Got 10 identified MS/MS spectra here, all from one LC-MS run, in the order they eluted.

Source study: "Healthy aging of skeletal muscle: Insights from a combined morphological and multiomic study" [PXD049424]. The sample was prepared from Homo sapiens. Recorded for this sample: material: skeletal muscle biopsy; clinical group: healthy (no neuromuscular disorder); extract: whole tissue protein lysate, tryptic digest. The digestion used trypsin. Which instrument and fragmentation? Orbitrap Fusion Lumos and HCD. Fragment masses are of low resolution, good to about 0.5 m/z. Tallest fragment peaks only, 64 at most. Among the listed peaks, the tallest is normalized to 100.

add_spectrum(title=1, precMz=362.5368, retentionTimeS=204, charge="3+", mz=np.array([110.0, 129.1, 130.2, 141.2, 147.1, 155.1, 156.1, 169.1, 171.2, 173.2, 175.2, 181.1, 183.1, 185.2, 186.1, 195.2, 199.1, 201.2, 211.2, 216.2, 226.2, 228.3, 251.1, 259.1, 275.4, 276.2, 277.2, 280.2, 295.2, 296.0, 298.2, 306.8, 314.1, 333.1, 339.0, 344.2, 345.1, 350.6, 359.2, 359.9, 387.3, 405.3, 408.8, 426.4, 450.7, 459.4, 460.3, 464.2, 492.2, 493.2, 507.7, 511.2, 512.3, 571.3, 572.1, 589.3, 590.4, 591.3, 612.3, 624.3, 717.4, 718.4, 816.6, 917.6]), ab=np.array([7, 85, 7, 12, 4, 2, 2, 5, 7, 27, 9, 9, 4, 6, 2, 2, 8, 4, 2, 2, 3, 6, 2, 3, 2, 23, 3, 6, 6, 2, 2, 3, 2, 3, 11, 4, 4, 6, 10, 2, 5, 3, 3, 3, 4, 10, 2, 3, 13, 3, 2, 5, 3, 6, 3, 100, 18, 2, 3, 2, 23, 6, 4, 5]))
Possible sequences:
  APTVKPSETR - 0.99
Modifications: none | Elemental formula: C46H80N14O16 | Bonds covered: 9 of 9 | Residues whose order the peaks leave open: none
Peak assignments:
| m/z | ion |
|---|---|
| 589.3 | y5 |
| 276.2 | y2 |
| 717.4 | y6 |
| 590.4 | y5 isotope |
| 492.2 | y4 |
| 141.2 | a2 |
| 339.0 | y9+++ |
| 359.2 | y6++ |
| 459.4 | y8++ |
| 175.2 | y1 |
| 718.4 | y6 isotope |
| 295.2 | y5++ |
| 169.1 | b2 |
| 387.3 | y3-H2O |
| 917.6 | y8 |
| 816.6 | y7 |
| 405.3 | y3 |
| 408.8 | y7++ |
| 493.2 | y4 isotope |
| 259.1 | y2-NH3 |

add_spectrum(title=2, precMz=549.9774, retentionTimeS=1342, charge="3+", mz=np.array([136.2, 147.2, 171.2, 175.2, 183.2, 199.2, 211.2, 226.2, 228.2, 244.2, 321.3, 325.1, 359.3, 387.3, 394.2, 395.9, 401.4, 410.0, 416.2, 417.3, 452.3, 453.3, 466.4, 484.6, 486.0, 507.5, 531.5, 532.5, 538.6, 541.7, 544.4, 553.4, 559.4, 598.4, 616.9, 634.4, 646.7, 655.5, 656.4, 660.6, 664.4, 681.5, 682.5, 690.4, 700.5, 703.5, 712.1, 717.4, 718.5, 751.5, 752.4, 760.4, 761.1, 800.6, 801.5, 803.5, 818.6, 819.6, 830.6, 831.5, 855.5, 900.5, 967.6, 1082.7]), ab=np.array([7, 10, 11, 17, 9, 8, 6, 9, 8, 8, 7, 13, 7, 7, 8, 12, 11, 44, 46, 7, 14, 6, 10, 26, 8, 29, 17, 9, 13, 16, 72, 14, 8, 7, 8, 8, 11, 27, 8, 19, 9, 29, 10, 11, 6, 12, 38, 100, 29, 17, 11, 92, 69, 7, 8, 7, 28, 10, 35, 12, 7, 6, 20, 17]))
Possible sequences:
  KPLNIDHLGEDKLR - 0.99
Modifications: none | Elemental formula: C72H122N22O22 | Bonds covered: 12 of 13 | Residues whose order the peaks leave open: K12-L13
Peak assignments:
| m/z | ion |
|---|---|
| 717.4 | y6 |
| 760.4 | y13++ |
| 544.4 | parent-H2O+++ |
| 416.2 | y7++ or y3 |
| 410.0 | b7++ |
| 712.1 | y12++ |
| 830.6 | y7 |
| 718.5 | y6 isotope |
| 507.5 | y13+++ |
| 818.6 | b7 |
| 655.5 | y11++ |
| 484.6 | y8++ |
| 967.6 | y8 |
| 660.6 | y5 |
| 1082.7 | y9 |
| 531.5 | y4 |
| 175.2 | y1 |
| 751.5 | y13-H2O++ |
| 831.5 | y7 isotope |
| 466.4 | b8++ |
| 819.6 | b7 isotope |
| 226.2 | b2 |
| 664.4 | b6-NH3 |
| 559.4 | b10++ |
| 616.9 | b11++ |
| 801.5 | b7-NH3 |
| 598.4 | y10++ |
| 321.3 | b3-H2O |
| 359.3 | y6++ |
| 800.6 | b7-H2O |
| 700.5 | y6-NH3 |

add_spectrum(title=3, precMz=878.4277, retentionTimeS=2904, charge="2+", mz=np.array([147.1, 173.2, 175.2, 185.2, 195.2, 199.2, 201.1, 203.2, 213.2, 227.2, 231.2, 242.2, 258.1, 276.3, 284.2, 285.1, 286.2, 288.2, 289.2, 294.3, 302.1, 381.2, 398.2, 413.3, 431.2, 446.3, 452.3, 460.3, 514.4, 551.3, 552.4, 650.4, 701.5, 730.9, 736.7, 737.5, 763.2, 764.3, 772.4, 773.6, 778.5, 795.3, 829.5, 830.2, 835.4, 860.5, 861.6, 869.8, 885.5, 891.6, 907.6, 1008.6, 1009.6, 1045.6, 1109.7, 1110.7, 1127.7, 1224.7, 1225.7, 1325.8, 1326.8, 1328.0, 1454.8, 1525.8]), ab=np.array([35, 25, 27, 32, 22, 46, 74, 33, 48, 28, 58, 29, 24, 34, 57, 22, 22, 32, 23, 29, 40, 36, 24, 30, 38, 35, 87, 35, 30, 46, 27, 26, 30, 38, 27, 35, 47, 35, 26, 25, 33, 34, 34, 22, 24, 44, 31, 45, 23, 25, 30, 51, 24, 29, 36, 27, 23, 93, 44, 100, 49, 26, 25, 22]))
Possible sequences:
  ETAETDTTEQVVASFK - 0.90
Modifications: none | Elemental formula: C74H118N18O31 | Bonds covered: 14 of 15 | Residues whose order the peaks leave open: E1-T2
Peak assignments:
| m/z | ion |
|---|---|
| 1325.8 | y12 |
| 1224.7 | y11 |
| 452.3 | y4 |
| 231.2 | b2 |
| 284.2 | b3-H2O |
| 1008.6 | y9 |
| 1326.8 | y12 isotope |
| 213.2 | b2-H2O |
| 551.3 | y5 |
| 869.8 | parent-H2O++ |
| 1225.7 | y11 isotope |
| 302.1 | b3 |
| 431.2 | b4 |
| 1109.7 | y10 |
| 381.2 | y3 |
| 147.1 | y1 |
| 276.3 | y2-H2O |
| 778.5 | y7 |
| 203.2 | a2 |
| 413.3 | b4-H2O |
| 907.6 | y8 |
| 514.4 | b5-H2O |
| 294.3 | y2 |
| 1110.7 | y10 isotope |
| 650.4 | y6 |
| 1454.8 | y13 |
| 1009.6 | y9 isotope |
| 1525.8 | y14 |

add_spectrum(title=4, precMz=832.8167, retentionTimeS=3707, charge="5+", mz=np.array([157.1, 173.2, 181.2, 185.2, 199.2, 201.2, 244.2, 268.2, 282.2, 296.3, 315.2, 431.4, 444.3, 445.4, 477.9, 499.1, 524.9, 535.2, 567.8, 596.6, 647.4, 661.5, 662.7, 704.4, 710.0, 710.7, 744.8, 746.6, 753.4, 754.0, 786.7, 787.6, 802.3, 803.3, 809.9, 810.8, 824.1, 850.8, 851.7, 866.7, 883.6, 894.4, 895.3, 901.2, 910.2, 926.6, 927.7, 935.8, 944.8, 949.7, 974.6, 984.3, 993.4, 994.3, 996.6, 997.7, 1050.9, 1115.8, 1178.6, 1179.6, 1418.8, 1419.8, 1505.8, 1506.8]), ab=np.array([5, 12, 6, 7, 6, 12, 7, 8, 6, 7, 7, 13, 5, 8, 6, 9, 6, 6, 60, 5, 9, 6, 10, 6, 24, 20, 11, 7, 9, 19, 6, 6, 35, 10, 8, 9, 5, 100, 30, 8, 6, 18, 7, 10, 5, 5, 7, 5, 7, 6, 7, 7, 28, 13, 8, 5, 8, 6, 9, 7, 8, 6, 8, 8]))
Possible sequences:
  AENEAGVGHPSEPTEILSIEDPTSPPSPPLDLHVTDAGRK - 0.99
Modifications: none | Elemental formula: C179H283N49O65 | Bonds covered: 20 of 39 | Residues whose order the peaks leave open: A1-E2, A5-E12, P13-I16, I19-E20, P26-S27, P29-D31, T35-D36, A37-K40
Peak assignments:
| m/z | ion |
|---|---|
| 850.8 | y16++ |
| 802.3 | y15++ |
| 993.4 | y19++ |
| 710.0 | y13++ |
| 894.4 | y17++ |
| 431.4 | y4 |
| 173.2 | a2 |
| 201.2 | b2 |
| 901.2 | b18-H2O++ |
| 810.8 | y23+++ |
| 753.4 | b15++ or y14++ |
| 647.4 | y6 |
| 499.1 | y9++ |
| 1178.6 | b12 |
| 1050.9 | y20++ |
| 866.7 | b17++ |
| 1505.8 | b15 or y14 |
| 809.9 | b16++ |
| 1418.8 | y13 |
| 996.6 | y9 |
| 944.8 | y18++ |
| 315.2 | b3 |
| 746.6 | y7 |
| 1179.6 | b12 isotope |
| 661.5 | y12++ |
| 1419.8 | y13 isotope |
| 883.6 | y8 |
| 444.3 | b4 |
| 997.7 | y9 isotope |
| 910.2 | b18++ |

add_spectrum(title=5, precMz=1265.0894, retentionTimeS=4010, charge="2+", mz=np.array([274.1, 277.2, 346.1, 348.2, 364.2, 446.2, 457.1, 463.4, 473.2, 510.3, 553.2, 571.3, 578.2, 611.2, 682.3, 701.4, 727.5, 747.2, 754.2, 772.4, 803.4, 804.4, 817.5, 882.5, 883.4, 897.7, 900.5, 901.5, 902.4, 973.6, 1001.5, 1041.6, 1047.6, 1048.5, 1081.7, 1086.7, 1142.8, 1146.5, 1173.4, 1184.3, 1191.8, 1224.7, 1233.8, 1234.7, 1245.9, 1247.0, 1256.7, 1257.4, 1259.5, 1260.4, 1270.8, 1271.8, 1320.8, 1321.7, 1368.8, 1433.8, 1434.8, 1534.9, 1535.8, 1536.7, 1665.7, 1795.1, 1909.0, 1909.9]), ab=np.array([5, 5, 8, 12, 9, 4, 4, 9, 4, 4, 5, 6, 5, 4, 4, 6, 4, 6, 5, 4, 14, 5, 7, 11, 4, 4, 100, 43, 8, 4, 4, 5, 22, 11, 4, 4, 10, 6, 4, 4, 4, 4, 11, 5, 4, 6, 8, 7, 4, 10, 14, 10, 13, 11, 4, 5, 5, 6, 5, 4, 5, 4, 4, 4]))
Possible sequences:
  FESVSADQMTLSWFPPKDDGGSK - 0.99
Modifications: none | Elemental formula: C112H165N27O38S | Bonds covered: 13 of 22 | Residues whose order the peaks leave open: F1-E2, V4-A6, Q8-M9, P16-K17, G20-K23
Peak assignments:
| m/z | ion |
|---|---|
| 900.5 | y9 |
| 901.5 | y9 isotope |
| 1047.6 | y10 |
| 803.4 | y8 |
| 1320.8 | y12 |
| 348.2 | y4 |
| 1321.7 | y12 isotope |
| 1048.5 | y10 isotope |
| 1233.8 | y11 |
| 882.5 | y9-H2O |
| 463.4 | y5 or b4 |
| 364.2 | b3 |
| 346.1 | b3-H2O |
| 1534.9 | y14 |
| 1234.7 | y11 isotope |
| 277.2 | b2 |
| 1434.8 | y13 isotope |
| 578.2 | y6 |
| 1433.8 | y13 |
| 1535.8 | y14 isotope |
| 804.4 | y8 isotope |
| 897.7 | y16++ |
| 1909.9 | y17 isotope |
| 1909.0 | y17 |

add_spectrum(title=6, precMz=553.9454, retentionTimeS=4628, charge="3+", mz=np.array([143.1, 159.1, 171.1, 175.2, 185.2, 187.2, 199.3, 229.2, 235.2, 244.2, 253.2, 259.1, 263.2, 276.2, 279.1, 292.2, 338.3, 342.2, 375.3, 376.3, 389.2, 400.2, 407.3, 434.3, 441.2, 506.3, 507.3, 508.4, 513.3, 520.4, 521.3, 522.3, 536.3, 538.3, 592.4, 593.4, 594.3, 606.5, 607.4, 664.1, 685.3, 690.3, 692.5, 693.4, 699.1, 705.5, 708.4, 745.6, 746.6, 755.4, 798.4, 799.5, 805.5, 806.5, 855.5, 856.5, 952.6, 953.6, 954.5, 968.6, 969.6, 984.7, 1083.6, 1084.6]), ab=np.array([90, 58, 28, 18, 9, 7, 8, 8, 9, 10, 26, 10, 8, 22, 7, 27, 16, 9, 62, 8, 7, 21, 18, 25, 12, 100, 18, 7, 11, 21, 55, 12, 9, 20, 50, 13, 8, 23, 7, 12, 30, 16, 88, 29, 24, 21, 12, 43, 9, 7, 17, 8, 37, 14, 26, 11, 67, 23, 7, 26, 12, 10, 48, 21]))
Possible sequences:
  AVYDKMFLWMVTR - 0.90
Modifications: none | Elemental formula: C78H118N18O18S2 | Bonds covered: 11 of 12 | Residues whose order the peaks leave open: A1-V2
Peak assignments:
| m/z | ion |
|---|---|
| 506.3 | y4 |
| 143.1 | a2 |
| 692.5 | y5 |
| 952.6 | y7 |
| 375.3 | y3 |
| 159.1 | imm W |
| 1083.6 | y8 |
| 745.6 | y11++ |
| 805.5 | y6 |
| 693.4 | y5 isotope |
| 171.1 | b2 |
| 855.5 | b7 |
| 968.6 | b8 |
| 606.5 | y9++ |
| 953.6 | y7 isotope |
| 276.2 | y2 |
| 1084.6 | y8 isotope |
| 507.3 | y4 isotope |
| 175.2 | y1 |
| 806.5 | y6 isotope |
| 664.1 | y10++ |
| 708.4 | b6 |
| 969.6 | b8 isotope |
| 856.5 | b7 isotope |
| 376.3 | y3 isotope |

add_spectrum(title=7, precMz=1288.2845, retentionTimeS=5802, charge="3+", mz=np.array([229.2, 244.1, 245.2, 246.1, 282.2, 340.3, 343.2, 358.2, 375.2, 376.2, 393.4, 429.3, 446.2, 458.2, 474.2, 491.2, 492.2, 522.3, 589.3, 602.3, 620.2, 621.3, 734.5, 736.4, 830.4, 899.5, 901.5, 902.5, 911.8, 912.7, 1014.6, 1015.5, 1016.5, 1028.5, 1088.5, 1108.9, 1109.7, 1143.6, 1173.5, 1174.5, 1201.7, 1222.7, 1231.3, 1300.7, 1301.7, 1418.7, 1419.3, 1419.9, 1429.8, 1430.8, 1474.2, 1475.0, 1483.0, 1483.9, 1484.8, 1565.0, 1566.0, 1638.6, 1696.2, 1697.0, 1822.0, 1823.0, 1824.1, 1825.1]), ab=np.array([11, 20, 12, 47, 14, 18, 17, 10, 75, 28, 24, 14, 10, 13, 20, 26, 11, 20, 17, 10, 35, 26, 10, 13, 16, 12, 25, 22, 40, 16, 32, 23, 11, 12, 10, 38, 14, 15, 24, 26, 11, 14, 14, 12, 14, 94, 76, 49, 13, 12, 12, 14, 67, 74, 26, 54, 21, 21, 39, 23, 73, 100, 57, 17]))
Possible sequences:
  MNEVDFYEPFMDEPIAIPNKPYTEEELVEFVK - 0.99
Modifications: none | Elemental formula: C178H260N36O56S2 | Bonds covered: 14 of 31 | Residues whose order the peaks leave open: M1-E3, P9-D12, P14-I17, P18-Y22, T23-E26, F30-K32
Peak assignments:
| m/z | ion |
|---|---|
| 1823.0 | y15 isotope |
| 375.2 | b3 |
| 1822.0 | y15 |
| 1483.0 | y25++ |
| 246.1 | b2 or y2 |
| 911.8 | y15++ |
| 1108.9 | y19++ |
| 621.3 | y5 |
| 393.4 | y3 |
| 1173.5 | y20++ |
| 474.2 | b4 |
| 522.3 | y4 |
| 589.3 | b5 |
| 1222.7 | y10 |
| 736.4 | b6 |
| 1028.5 | b8 |
| 899.5 | b7 |
| 229.2 | y2-NH3 or b2-NH3 |
| 446.2 | a4 |
| 734.5 | y6 |
| 358.2 | b3-NH3 |

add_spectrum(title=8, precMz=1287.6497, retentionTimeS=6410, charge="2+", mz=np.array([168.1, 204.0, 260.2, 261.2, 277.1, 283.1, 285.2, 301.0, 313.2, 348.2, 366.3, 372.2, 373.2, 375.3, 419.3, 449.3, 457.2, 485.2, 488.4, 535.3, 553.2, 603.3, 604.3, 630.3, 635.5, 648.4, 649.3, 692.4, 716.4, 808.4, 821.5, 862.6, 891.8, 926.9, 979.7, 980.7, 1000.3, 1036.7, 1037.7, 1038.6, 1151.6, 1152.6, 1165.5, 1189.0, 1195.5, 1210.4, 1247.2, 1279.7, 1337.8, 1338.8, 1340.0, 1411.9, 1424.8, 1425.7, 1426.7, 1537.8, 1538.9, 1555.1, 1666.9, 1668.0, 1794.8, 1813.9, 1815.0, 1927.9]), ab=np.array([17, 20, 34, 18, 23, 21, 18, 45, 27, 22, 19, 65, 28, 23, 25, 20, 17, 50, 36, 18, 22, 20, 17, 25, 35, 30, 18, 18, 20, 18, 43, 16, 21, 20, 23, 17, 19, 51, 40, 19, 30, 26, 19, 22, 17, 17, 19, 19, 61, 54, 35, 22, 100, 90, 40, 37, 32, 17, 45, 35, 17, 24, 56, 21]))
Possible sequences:
  ATQAIYLFELSGEDGGTWFLDLK - 0.99
Modifications: none | Elemental formula: C120H176N26O37 | Bonds covered: 17 of 22 | Residues whose order the peaks leave open: A1-Q3, G12-E13, G16-T17, L22-K23
Peak assignments:
| m/z | ion |
|---|---|
| 1424.8 | y13 |
| 1425.7 | y13 isotope |
| 372.2 | b4 |
| 1337.8 | y12 |
| 1338.8 | y12 isotope |
| 1036.7 | y9 |
| 485.2 | b5 |
| 301.0 | b3 |
| 1666.9 | y15 |
| 821.5 | y6 |
| 1037.7 | y9 isotope |
| 1537.8 | y14 |
| 488.4 | y4 |
| 1668.0 | y15 isotope |
| 635.5 | y5 |
| 260.2 | y2 |
| 648.4 | b6 |
| 1151.6 | y10 |
| 1152.6 | y10 isotope |
| 630.3 | b6-H2O |
| 1813.9 | y16 |
| 979.7 | y8 |
| 375.3 | y3 |
| 283.1 | b3-H2O |
| 980.7 | y8 isotope |

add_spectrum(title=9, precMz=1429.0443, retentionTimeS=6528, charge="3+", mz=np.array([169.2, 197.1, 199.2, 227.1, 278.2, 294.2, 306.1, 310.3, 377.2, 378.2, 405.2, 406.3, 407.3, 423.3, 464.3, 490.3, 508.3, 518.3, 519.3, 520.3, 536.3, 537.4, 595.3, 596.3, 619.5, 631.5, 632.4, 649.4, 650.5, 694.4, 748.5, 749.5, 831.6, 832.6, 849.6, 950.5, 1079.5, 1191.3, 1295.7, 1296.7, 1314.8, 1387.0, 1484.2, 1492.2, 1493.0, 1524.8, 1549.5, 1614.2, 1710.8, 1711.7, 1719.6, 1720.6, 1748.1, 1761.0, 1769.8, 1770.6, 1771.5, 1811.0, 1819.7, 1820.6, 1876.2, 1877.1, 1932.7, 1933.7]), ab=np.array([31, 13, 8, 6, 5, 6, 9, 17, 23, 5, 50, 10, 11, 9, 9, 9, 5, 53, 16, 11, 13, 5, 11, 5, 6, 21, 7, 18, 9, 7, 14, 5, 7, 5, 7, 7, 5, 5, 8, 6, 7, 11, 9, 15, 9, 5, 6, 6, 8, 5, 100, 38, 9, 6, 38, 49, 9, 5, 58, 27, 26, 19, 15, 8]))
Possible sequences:
  EPPVLIVTPLEDQQVFVGDRVEMAVEVSEEGAQVMWMK - 0.90
Modifications: none | Elemental formula: C190H302N46O60S3 | Bonds covered: 17 of 37 | Residues whose order the peaks leave open: E1-P2, P3-V4, P9-L10, Q13-V17, G18-V27, S28-E29, G31-Q33, M37-K38
Peak assignments:
| m/z | ion |
|---|---|
| 518.3 | b5-H2O |
| 405.2 | b4-H2O |
| 1769.8 | y31++ |
| 631.5 | b6-H2O |
| 649.4 | b6 |
| 519.3 | b5-H2O isotope |
| 1492.2 | y26++ |
| 748.5 | b7 |
| 536.3 | b5 |
| 595.3 | y4 |
| 406.3 | b4-H2O isotope |
| 650.5 | b6 isotope |
| 464.3 | y3 |
| 423.3 | b4 |
| 306.1 | b3-H2O |
| 199.2 | a2 |
| 1295.7 | y11 |
| 950.5 | y8 |
| 849.6 | b8 |
| 831.6 | b8-H2O |
| 694.4 | y5 |
| 632.4 | b6-H2O isotope |
| 227.1 | b2 |
| 1549.5 | y27++ |
| 1614.2 | y28++ |
| 508.3 | a5 |
| 749.5 | b7 isotope |
| 596.3 | y4 isotope |
| 278.2 | y2 |
| 1191.3 | y21++ |
| 537.4 | b5 isotope |
| 1079.5 | y9 |

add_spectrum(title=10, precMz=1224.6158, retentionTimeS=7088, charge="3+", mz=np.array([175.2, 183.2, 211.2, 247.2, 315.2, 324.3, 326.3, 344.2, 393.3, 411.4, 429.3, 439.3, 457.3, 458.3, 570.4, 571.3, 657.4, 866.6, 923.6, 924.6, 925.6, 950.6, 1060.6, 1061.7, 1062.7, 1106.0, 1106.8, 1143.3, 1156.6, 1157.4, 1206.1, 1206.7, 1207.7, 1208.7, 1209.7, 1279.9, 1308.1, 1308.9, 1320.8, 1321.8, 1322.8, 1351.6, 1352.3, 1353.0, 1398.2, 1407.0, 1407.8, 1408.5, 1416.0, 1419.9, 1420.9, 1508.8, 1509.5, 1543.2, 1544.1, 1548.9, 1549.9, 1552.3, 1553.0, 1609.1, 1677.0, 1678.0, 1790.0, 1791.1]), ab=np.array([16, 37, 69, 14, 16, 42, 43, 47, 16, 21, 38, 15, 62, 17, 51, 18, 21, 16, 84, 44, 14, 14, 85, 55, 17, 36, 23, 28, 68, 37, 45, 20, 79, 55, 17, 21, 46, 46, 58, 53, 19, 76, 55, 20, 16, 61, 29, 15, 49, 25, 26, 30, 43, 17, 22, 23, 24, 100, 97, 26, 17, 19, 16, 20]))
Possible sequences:
  MDPLISWQSGFVTGTFDLQEVLFHGGSSFTVLR - 0.99
Modifications: none | Elemental formula: C169H251N41O49S | Bonds covered: 20 of 32 | Residues whose order the peaks leave open: M1-D2, W7-Q8, G10-F11, G14-D17, G26-L32
Peak assignments:
| m/z | ion |
|---|---|
| 1552.3 | y28++ |
| 1060.6 | y10 |
| 923.6 | y9 |
| 1207.7 | y11 |
| 1351.6 | y25++ |
| 1156.6 | y21++ |
| 457.3 | b4 |
| 1320.8 | y12 |
| 1208.7 | y11 isotope |
| 1061.7 | y10 isotope |
| 1321.8 | y12 isotope |
| 570.4 | b5 |
| 344.2 | b3 |
| 1308.1 | y24++ |
| 1206.1 | y22++ |
| 924.6 | y9 isotope |
| 429.3 | a4 |
| 1106.0 | y20++ |
| 1420.9 | y13 isotope |
| 1419.9 | y13 |
| 1549.9 | y14 isotope |
| 1548.9 | y14 |
| 657.4 | b6 |
| 1791.1 | y16 isotope |
| 1678.0 | y15 isotope |
| 571.3 | b5 isotope |
| 458.3 | b4 isotope |
| 1677.0 | y15 |
| 1790.0 | y16 |
| 866.6 | y8 |
| 175.2 | y1 |
| 439.3 | b4-H2O |
| 247.2 | b2 |